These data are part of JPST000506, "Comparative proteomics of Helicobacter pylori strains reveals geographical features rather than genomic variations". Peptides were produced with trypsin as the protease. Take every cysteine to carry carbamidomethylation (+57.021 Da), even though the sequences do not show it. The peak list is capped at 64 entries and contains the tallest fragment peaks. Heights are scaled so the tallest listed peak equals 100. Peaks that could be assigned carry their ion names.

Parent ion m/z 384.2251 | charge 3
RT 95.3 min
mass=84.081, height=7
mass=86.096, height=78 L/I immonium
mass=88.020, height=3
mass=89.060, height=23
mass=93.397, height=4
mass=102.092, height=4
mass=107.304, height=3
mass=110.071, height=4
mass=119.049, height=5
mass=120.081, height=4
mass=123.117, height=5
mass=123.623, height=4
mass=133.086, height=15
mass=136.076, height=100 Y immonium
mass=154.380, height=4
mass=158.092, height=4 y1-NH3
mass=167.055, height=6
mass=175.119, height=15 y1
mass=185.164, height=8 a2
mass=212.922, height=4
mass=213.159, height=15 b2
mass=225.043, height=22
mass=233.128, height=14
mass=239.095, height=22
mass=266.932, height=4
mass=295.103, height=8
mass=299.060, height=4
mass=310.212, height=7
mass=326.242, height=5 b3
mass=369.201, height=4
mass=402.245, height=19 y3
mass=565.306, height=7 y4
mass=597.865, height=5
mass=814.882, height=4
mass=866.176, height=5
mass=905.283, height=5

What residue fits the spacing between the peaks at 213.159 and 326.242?
The residue matching the gap of 113.083 is leucine or isoleucine (L/I), residue mass 113.084.

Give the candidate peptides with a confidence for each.
VLIPYYNIR
Confidence in the match: confident, 98%
Close rivals: none close

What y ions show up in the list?
y1, y3 and y4.

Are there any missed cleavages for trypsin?
There are none.

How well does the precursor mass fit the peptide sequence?
theoretical_mz=384.2255; error=-1.0 ppm.

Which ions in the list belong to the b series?
b2 and b3.